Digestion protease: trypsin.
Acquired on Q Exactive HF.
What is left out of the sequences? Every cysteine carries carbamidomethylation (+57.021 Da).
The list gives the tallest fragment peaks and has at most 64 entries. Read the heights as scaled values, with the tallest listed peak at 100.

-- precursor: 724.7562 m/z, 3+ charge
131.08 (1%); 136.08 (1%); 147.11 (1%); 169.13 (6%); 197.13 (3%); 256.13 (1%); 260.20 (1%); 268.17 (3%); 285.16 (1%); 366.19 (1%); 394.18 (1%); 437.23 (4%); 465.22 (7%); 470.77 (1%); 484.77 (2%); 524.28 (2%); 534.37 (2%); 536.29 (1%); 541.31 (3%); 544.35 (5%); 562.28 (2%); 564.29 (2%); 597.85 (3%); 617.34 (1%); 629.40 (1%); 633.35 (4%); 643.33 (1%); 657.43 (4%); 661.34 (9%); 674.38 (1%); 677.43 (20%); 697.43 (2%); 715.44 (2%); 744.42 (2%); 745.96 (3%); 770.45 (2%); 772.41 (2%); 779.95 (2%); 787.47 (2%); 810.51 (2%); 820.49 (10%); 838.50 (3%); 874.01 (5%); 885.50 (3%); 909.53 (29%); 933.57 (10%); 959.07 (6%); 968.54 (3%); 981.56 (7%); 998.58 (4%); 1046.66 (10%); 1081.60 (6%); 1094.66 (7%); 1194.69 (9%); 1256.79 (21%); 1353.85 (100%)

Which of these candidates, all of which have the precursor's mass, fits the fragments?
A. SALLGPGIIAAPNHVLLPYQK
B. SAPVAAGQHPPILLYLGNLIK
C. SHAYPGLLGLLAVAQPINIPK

Answer B: SAPVAAGQHPPILLYLGNLIK.

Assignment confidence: almost certain
Peak labels: y1 (147.11); y2 (260.20); y5 (544.35); y6 (657.43); y7 (820.49); y8 (933.57); y9 (1046.66); y11 (1256.79); y12 (1353.85); y12(2+) (677.43); y13(2+) (745.96); y15(2+) (838.50); y16(2+) (874.01); y17(2+) (909.53); y18(2+) (959.07); b3 (256.13); a2 (131.08); internal PV-28 (169.13); internal PV (197.13); internal APV (268.17); internal LGN (285.16); internal AGQH (394.18); internal PVAAGQ (524.28); internal PPILL (534.37); internal PPILLY (697.43); imm Y (136.08)